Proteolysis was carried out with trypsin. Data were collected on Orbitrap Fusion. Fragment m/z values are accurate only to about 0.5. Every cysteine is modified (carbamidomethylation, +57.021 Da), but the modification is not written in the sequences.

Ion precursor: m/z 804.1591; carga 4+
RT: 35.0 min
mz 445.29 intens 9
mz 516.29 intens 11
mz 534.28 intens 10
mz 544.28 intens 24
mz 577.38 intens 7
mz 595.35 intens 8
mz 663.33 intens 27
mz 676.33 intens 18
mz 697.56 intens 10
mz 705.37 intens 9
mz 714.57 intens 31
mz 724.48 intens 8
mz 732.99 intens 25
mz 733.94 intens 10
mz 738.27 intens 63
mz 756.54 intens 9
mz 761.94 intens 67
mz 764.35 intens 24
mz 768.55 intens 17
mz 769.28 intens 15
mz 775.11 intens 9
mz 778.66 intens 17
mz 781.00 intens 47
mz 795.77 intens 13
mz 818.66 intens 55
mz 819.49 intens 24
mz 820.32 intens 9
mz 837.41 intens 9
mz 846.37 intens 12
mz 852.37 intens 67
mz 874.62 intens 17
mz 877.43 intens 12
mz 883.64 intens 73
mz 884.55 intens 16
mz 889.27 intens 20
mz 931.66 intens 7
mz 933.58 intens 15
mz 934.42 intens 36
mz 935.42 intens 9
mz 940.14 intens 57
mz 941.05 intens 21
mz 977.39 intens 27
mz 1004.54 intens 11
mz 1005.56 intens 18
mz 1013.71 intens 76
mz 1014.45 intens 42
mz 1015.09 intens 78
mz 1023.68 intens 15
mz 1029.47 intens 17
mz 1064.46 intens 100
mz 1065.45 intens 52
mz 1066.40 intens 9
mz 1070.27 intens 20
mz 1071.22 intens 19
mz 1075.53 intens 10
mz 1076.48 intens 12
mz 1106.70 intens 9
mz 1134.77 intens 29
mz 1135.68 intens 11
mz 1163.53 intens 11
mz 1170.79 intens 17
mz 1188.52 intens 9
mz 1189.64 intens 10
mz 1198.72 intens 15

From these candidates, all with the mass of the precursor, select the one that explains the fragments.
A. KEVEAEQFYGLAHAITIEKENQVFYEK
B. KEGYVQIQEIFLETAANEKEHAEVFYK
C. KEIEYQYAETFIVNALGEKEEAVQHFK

B fits best. The counts of b and y ions that match are 4 for A, 20 for B and 5 for C.

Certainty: firm, 99%
Fragment assignments:
577.38  b5
697.56  y11^2
705.37  b6
732.99  y12^2
756.54  y6
768.55  y13^2
818.66  y14^2 or b7
883.64  y15^2
940.14  y16^2
1004.54  y8-H2O or y17-H2O^2
1013.71  y17^2
1029.47  y26^3
1070.27  y18^2
1075.53  b9
1134.77  y19^2
1188.52  b10
1198.72  y20^2